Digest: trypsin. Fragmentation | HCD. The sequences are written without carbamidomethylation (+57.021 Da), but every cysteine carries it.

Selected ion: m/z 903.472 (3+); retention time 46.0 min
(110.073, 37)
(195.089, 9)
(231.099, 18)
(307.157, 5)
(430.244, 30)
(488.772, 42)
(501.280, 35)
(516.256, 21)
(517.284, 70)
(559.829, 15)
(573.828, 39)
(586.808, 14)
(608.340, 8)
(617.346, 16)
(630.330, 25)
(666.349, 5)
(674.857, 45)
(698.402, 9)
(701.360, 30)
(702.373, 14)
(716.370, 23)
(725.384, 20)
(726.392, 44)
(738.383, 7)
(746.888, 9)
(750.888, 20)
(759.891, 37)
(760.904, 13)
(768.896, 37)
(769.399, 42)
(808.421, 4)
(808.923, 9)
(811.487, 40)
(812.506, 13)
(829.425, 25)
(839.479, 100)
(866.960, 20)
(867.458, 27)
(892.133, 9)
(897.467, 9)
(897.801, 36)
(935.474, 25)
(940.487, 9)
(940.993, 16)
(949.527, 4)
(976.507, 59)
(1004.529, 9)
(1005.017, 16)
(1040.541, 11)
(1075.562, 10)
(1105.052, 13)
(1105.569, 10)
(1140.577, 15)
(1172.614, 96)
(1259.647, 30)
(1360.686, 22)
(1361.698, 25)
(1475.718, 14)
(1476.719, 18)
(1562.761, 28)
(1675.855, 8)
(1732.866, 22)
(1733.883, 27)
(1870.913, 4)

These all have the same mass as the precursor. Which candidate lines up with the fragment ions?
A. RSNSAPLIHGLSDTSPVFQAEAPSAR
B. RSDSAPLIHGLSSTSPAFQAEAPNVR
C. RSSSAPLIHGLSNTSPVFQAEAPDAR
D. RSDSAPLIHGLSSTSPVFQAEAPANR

A. b and y ions with a match: 28 for A, 0 for B, 1 for C and 0 for D.

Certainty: confident, 99%
Labelled peaks: {"y4": 430.244, "y5": 501.280, "y6": 630.330, "y7": 701.360, "y8": 829.425, "y9": 976.507, "y10": 1075.562, "y11": 1172.614, "y11²⁺": 586.808, "y12": 1259.647, "y13": 1360.686, "y14": 1475.718, "y15": 1562.761, "y16": 1675.855, "y17": 1732.866, "y18²⁺": 935.474, "b5": 516.256, "b6²⁺": 307.157, "b7": 726.392, "b8": 839.479, "b9²⁺": 488.772, "b10²⁺": 517.284, "b11²⁺": 573.828, "b12²⁺": 617.346, "b13²⁺": 674.857, "b14²⁺": 725.384, "b15²⁺": 768.896, "b17²⁺": 866.960, "b18²⁺": 940.487, "b19²⁺": 1004.529, "b12-H2O²⁺": 608.340, "b13-NH3²⁺": 666.349, "b14-H2O²⁺": 716.370, "b15-H2O²⁺": 759.891, "b16-H2O²⁺": 808.421, "b16-NH3²⁺": 808.923, "a7": 698.402, "a8": 811.487, "parent-H2O³⁺": 897.467, "parent-NH3³⁺": 897.801, "int. HG": 195.089, "immonium H": 110.073, "b15²⁺+i": 769.399, "b17²⁺+i": 867.458, "b18²⁺+i": 940.993, "y13+i": 1361.698, "y14+i": 1476.719, "y17+i": 1733.883}